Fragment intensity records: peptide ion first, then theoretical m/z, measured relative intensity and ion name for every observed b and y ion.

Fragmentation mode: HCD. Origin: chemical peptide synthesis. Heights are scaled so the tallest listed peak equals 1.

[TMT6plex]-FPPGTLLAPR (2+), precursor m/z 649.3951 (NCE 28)
377.24 = 1.000 [b1];
921.55 = 0.880 [y9];
461.28 = 0.400 [y9 2+];
1026.62 = 0.080 [b8];
824.50 = 0.070 [y8];
272.17 = 0.050 [y2];
412.75 = 0.050 [y8 2+];
474.29 = 0.040 [b2];
842.50 = 0.040 [b6];
955.58 = 0.040 [b7];
729.41 = 0.030 [b5];
175.12 = 0.020 [y1];
343.21 = 0.020 [y3]

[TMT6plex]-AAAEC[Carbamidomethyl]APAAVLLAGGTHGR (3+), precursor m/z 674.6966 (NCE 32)
803.39 = 1.000 [b6];
655.33 = 0.530 [y7];
768.41 = 0.470 [y8];
881.50 = 0.390 [y9];
584.29 = 0.380 [y6];
732.35 = 0.370 [b5];
572.32 = 0.240 [b4];
1042.52 = 0.240 [b9];
980.56 = 0.150 [y10];
443.28 = 0.140 [b3];
1051.60 = 0.120 [y11];
971.48 = 0.110 [b8];
1219.69 = 0.110 [y13];
1141.59 = 0.090 [b10];
175.12 = 0.070 [y1];
372.24 = 0.070 [b2];
527.27 = 0.060 [y5];
1122.64 = 0.060 [y12];
232.14 = 0.050 [y2];
301.21 = 0.040 [b1];
369.20 = 0.040 [y3];
292.65 = 0.030 [y6 2+];
328.17 = 0.030 [y7 2+];
384.71 = 0.020 [y8 2+];
470.25 = 0.020 [y4];
900.44 = 0.020 [b7];
1254.67 = 0.020 [b11]

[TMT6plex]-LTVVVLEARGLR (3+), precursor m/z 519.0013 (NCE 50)
444.30 = 1.000 [b2];
543.37 = 0.800 [b3];
175.12 = 0.510 [y1];
343.25 = 0.470 [b1];
642.44 = 0.390 [b4];
345.22 = 0.250 [y3];
286.68 = 0.230 [y5 2+];
741.51 = 0.090 [b5];
556.35 = 0.060 [y10 2+];
572.36 = 0.050 [y5];
814.49 = 0.030 [y7];
913.56 = 0.030 [y8];
1012.63 = 0.030 [y9];
251.17 = 0.020 [y4 2+];
457.28 = 0.020 [y8 2+];
506.82 = 0.020 [y9 2+];
701.41 = 0.020 [y6];
407.75 = 0.010 [y7 2+];
501.33 = 0.010 [y4];
606.87 = 0.010 [y11 2+]

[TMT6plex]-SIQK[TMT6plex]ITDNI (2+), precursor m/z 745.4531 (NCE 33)
622.88 = 1.000 [b7 2+];
679.91 = 0.240 [b8 2+];
514.85 = 0.180 [b5 2+];
458.31 = 0.160 [b4 2+];
565.37 = 0.140 [b6 2+];
317.20 = 0.090 [b1];
430.29 = 0.080 [b2];
558.34 = 0.050 [b3];
1060.62 = 0.040 [y7];
1173.70 = 0.040 [y8];
932.56 = 0.030 [y6];
246.14 = 0.020 [y2];
915.60 = 0.020 [b4];
1028.69 = 0.020 [b5]

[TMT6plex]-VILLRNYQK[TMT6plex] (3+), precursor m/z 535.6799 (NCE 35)
555.41 = 1.000 [b3];
638.90 = 0.880 [y8 2+];
376.28 = 0.760 [y1];
504.33 = 0.660 [y2];
442.32 = 0.570 [b2];
781.44 = 0.570 [y4];
329.24 = 0.510 [b1];
412.80 = 0.490 [b5 2+];
667.40 = 0.410 [y3];
668.49 = 0.390 [b4];
582.36 = 0.190 [y7 2+];
615.38 = 0.190 [b8 2+];
469.82 = 0.130 [b6 2+];
525.82 = 0.090 [y6 2+];
469.27 = 0.070 [y5 2+];
551.35 = 0.060 [b7 2+];
252.67 = 0.030 [y2 2+];
334.20 = 0.030 [y3 2+];
824.59 = 0.030 [b5]

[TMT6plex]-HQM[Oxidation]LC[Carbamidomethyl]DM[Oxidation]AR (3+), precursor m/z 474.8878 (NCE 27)
321.67 = 1.000 [b3 2+];
367.23 = 0.523 [b1];
248.15 = 0.500 [b2 2+];
668.25 = 0.500 [y5];
508.22 = 0.273 [y4];
378.21 = 0.250 [b4 2+];
781.33 = 0.250 [y6];
495.29 = 0.159 [b2];
393.19 = 0.114 [y3];
515.74 = 0.114 [b6 2+];
528.72 = 0.091 [y8 2+];
642.32 = 0.091 [b3];
334.63 = 0.068 [y5 2+];
458.22 = 0.068 [b5 2+];
175.12 = 0.045 [y1];
246.16 = 0.045 [y2];
391.17 = 0.045 [y6 2+];
464.69 = 0.023 [y7 2+];
589.25 = 0.023 [b7 2+];
755.41 = 0.023 [b4];
928.37 = 0.023 [y7]

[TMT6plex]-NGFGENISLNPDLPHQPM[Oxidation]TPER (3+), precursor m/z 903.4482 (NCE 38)
848.41 = 1.000 [b6];
746.35 = 0.550 [y6];
734.37 = 0.540 [b5];
548.30 = 0.380 [b3];
1048.53 = 0.370 [b8];
961.49 = 0.320 [b7];
401.21 = 0.300 [y3];
1030.52 = 0.260 [b17 2+];
605.32 = 0.240 [b4];
1108.52 = 0.220 [y9];
1275.65 = 0.220 [b10];
175.12 = 0.210 [y1];
344.21 = 0.160 [b1];
874.41 = 0.150 [y7];
1161.61 = 0.150 [b9];
554.76 = 0.120 [y9 2+];
506.24 = 0.090 [y8 2+];
1487.73 = 0.080 [b12];
502.26 = 0.070 [y4];
717.35 = 0.060 [y12 2+];
1011.47 = 0.060 [y8];
611.31 = 0.050 [y10 2+];
1221.60 = 0.050 [y10];
1433.68 = 0.040 [y12];
1600.82 = 0.030 [b13]

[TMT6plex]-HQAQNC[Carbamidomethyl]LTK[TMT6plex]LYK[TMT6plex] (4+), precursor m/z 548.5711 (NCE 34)
555.87 = 1.000 [y5 2+];
612.41 = 0.510 [y6 2+];
749.45 = 0.410 [y8 2+];
248.15 = 0.380 [b2 2+];
566.32 = 0.340 [b3];
692.43 = 0.330 [y7 2+];
367.23 = 0.310 [b1];
539.34 = 0.300 [y2];
505.34 = 0.270 [y4 2+];
347.70 = 0.240 [b4 2+];
376.28 = 0.240 [y1];
404.72 = 0.230 [b5 2+];
283.67 = 0.200 [b3 2+];
495.29 = 0.200 [b2];
484.73 = 0.180 [b6 2+];
652.42 = 0.160 [y3];
694.38 = 0.100 [b4];
808.43 = 0.070 [b5];
813.48 = 0.070 [y9 2+];
184.12 = 0.020 [b1 2+];
270.17 = 0.020 [y2 2+];
513.95 = 0.020 [b9 3+];
848.99 = 0.020 [y10 2+]

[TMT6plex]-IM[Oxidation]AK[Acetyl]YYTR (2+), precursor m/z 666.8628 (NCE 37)
175.12 = 1.000 [y1];
343.25 = 0.710 [b1];
843.44 = 0.200 [y6];
731.43 = 0.180 [b4];
276.17 = 0.150 [y2];
439.23 = 0.100 [y3];
602.29 = 0.100 [y4];
894.50 = 0.090 [b5];
490.29 = 0.070 [b2];
772.40 = 0.070 [y5];
366.22 = 0.050 [b4 2+];
561.33 = 0.040 [b3];
990.47 = 0.030 [y7];
1057.56 = 0.030 [b6];
1158.61 = 0.010 [b7]